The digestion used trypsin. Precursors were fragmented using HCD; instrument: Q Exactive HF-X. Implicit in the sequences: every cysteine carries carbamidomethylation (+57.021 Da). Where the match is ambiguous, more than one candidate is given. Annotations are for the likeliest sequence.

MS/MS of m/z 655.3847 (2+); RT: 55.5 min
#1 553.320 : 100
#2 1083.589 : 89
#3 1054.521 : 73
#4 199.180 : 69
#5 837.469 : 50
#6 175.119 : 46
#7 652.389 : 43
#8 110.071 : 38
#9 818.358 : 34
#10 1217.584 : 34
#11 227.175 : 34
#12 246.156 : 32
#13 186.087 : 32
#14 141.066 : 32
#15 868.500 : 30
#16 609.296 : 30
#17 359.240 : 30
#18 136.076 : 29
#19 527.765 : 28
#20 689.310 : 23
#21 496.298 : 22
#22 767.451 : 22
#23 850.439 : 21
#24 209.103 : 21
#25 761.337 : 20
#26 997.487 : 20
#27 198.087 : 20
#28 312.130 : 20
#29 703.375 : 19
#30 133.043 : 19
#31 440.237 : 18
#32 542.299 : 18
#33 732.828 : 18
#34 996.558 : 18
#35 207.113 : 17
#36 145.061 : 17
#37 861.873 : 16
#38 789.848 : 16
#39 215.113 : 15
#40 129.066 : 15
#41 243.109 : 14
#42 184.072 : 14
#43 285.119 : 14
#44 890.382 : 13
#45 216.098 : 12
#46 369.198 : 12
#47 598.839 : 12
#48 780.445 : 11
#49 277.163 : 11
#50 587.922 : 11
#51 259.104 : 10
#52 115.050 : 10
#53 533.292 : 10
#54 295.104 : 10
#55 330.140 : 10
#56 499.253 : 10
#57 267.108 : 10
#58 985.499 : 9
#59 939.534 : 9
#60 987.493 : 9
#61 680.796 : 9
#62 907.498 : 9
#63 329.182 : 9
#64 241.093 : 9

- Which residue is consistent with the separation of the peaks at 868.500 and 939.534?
  The difference is 71.034, which corresponds to alanine (A), residue mass 71.037.

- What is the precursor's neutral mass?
  The calculation (m/z − 1.00728) × 2 returns 1308.755 Da.

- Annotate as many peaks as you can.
  175.119 y1 +R | 369.198 y3 +HG | 440.237 y4 +A | 553.320 y5 +L | 767.451 y7 +LT | 868.500 y8 +T | 939.534 y9 +A | 996.558 y10 +G | 1083.589 y11 +S | 542.299 y11++ | 598.839 y12++ +L | 227.175 b2 +IL | 215.113 y2-NH3 | 533.292 y11-H2O++ | 199.180 a2 | 198.087 internal SGA-H2O | 216.098 internal SGA | 329.182 internal LSGA | 110.071 immonium H

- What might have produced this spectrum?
  ILSGATLTLAHGR
Assignment confidence: 99%
Probable co-eluting peptide: GGAGSGGGSCYGCGQVGHLAR (3+, m/z 655.62): 115.050 b2 | 186.087 b3 | 243.109 b4 | 246.156 y2 | 330.140 b5 | 359.240 y3 | 496.298 y4 | 652.389 y6 | 780.445 y7 | 837.469 y8 | 1054.521 y10 | 1217.584 y11